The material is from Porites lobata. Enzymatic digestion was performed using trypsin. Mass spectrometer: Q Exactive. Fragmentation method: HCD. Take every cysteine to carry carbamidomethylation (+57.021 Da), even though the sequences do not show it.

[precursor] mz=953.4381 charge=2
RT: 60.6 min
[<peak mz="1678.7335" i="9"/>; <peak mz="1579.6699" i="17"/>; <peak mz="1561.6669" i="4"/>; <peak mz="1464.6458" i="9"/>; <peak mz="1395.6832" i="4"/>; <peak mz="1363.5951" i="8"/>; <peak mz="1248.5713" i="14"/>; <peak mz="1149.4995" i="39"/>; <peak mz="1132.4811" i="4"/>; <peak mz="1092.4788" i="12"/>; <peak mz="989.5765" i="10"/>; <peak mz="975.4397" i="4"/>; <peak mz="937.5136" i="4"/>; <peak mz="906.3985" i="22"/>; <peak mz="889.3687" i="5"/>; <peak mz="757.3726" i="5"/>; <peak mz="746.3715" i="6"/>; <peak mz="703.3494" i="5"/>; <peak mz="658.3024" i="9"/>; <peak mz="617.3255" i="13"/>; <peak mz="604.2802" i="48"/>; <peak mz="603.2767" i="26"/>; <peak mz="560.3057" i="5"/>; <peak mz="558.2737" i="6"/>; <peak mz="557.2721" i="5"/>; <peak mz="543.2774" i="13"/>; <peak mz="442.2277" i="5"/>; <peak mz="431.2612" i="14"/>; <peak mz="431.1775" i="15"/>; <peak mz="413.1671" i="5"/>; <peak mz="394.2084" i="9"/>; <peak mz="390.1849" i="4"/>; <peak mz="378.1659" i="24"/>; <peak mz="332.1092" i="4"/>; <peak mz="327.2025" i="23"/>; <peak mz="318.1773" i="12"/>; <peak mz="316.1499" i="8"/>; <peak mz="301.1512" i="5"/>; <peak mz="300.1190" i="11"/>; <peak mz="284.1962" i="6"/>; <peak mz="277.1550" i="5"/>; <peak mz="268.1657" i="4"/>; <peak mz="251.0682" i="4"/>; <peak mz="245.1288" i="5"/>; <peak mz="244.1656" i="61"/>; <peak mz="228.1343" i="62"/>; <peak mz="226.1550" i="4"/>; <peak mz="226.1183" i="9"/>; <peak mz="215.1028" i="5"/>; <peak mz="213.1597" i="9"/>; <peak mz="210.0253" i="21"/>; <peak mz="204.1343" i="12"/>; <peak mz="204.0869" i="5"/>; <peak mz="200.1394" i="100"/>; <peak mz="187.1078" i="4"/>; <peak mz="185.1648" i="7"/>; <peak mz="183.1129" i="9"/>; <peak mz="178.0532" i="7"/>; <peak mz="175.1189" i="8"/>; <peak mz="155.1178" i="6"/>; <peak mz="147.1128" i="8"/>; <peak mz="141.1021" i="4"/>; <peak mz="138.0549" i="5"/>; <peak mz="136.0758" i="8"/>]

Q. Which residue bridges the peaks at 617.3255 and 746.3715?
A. They sit 129.0460 apart, and that matches glutamate (E) (residue mass 129.0426).

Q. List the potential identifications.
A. {"NIVDTDVGWCEGELNGK": "99%"}

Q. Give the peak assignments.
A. 147.1128: y1, 185.1648: int IV-CO, 187.1078: y2-NH3, 200.1394: a2, 204.1343: y2, 213.1597: int IV, 215.1028: int VD, 228.1343: b2, 301.1512: y3-NH3, 316.1499: int VDT, 318.1773: y3, 327.2025: b3, 332.1092: int DTD, 431.1775: int VDTD, 431.2612: y4, 442.2277: b4, 543.2774: b5, 560.3057: y5, 617.3255: y6, 658.3024: b6, 746.3715: y7, 757.3726: b7, 889.3687: y8-NH3, 906.3985: y8, 1092.4788: y9, 1132.4811: y10-NH3, 1149.4995: y10, 1248.5713: y11, 1363.5951: y12, 1464.6458: y13, 1561.6669: y14-H2O, 1579.6699: y14, 1678.7335: y15

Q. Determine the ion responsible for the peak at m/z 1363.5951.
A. You are looking at y12 at m/z 1363.5951, which corresponds to the last 12 residues (DVGWCEGELNGK), charge 1+.

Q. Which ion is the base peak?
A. The peak at m/z 200.1394 is the ion a2, which here means the first 2 residues (NI), charge 1+, minus CO.

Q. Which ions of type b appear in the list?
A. b2, b3, b4, b5, b6 and b7.